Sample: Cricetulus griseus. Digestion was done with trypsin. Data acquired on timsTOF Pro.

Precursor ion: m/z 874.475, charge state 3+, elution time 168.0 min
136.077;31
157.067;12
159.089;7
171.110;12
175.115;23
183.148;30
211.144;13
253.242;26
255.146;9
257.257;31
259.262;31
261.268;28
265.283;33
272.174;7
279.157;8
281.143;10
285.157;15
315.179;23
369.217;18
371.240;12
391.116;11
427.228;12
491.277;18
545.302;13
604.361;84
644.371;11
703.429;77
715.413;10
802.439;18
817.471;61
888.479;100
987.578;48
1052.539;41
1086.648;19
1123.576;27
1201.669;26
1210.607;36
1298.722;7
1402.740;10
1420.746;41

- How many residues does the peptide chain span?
  Peptide length = 23 residues.

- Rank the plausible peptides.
  [+304.2071]-DALVNAVVDPLSAYSSAVSSVPR - 99%

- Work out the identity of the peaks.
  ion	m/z
Y immonium	136.08
int(PL-CO)	183.15
int(PL)	211.14
y2-NH3	255.15
y2	272.17
int(VNA)	285.16
y3	371.24
b2	491.28
y5	545.30
b3	604.36
y6	644.37
b4	703.43
y7	715.41
y8	802.44
b5	817.47
b7	987.58
y10	1052.54
b8	1086.65
y11	1123.58
b9	1201.67
y12	1210.61
b10	1298.72
y14-H2O	1402.74
y14	1420.75